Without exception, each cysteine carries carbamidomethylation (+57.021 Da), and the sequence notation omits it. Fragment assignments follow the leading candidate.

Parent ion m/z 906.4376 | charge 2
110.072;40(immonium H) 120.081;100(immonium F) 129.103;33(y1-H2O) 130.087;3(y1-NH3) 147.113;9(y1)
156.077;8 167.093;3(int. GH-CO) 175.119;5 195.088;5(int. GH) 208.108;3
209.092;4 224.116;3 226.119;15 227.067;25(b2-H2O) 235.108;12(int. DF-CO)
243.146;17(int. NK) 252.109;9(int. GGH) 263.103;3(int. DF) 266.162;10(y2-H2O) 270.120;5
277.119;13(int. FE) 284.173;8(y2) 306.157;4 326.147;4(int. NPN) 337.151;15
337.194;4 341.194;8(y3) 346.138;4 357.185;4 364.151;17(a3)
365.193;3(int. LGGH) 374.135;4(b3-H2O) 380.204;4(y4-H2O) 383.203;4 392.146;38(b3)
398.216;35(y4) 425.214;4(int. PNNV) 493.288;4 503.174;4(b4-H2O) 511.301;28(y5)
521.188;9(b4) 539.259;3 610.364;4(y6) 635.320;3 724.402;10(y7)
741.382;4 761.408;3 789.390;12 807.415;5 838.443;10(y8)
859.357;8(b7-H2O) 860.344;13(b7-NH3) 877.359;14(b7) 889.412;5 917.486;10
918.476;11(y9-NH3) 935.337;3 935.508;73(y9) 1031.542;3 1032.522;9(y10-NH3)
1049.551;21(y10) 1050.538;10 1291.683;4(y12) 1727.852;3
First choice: [Acetyl]-SDFENKNPNNVLGGHK
Confidence: firm, 99%
Modified residues: acetylation on the N-terminus | Error: +0.5 ppm | Cleavages seen: 12 of 15 | Source protein: Conidiation-specific protein 6 (con-6, P34762) | Position in protein: 2-17 | Taxon: Neurospora crassa | Observed mass: 1810.861 Da

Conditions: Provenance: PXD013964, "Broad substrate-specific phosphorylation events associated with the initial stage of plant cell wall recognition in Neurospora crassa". The material is from Neurospora crassa. Experimental condition: strain: FGSC 2489; genotype: wild type; medium: Vogel's salts, pre-grown on 2% sucrose; treatment: cellobiose; dose: 0.5%; time: 2 minute. Peptides were generated by digestion with trypsin. The peptides were measured on Q Exactive.